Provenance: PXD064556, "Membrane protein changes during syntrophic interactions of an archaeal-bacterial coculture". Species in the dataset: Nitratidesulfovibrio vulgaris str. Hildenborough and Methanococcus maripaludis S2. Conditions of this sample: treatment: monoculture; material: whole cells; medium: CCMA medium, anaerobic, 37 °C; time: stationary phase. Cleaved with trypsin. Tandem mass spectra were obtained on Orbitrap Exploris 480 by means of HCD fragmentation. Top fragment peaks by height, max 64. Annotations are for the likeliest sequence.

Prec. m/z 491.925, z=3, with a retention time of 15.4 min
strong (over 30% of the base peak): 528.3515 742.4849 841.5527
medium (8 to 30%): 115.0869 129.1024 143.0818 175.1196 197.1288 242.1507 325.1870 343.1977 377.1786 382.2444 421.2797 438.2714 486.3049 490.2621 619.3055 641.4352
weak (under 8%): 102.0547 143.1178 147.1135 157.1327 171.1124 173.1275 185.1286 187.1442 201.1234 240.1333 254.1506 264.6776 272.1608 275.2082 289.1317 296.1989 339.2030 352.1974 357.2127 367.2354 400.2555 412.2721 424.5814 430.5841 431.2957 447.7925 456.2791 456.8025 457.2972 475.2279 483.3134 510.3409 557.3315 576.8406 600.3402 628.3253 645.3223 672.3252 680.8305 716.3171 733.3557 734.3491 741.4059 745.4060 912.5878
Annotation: 102.0547 imm(E); 157.1327 a(2)+; 175.1196 y(1)+; 185.1286 b(2)+; 296.1989 b(3)-NH3+; 377.1786 y(3)+; 490.2621 y(4)+; 600.3402 a(6)+; 619.3055 y(5)+; 628.3253 b(6)+; 645.3223 y(11)++; 672.3252 y(12)-NH3++; 680.8305 y(12)++; 716.3171 y(6)-NH3+; 733.3557 y(6)+; 741.4059 b(7)+
What it could be:
  IAKEEGLNEISDR: confident, 99%
Mods: none; Formula: C61H104N18O24; Explained intensity: 17%; Backbone bonds with an ion: 8 of 12; Source protein: Rubrerythrin (MMP0633, Q6LZJ4); Location: 110-122; Taxon: Methanococcus maripaludis; Precursor neutral mass: 1472.753 Da; Stretches of unproven order: K3-G6, S11-D12
Looks chimeric with: AAVTIPGVKK (2+), giving 143.0818 b(2)+; 147.1135 y(1)+; 242.1507 b(3)+; 275.2082 y(2)+; 343.1977 b(4)+; 431.2957 y(4)+; 456.2791 b(5)+; 528.3515 y(5)+; 641.4352 y(6)+; 742.4849 y(7)+; 841.5527 y(8)+; 912.5878 y(9)+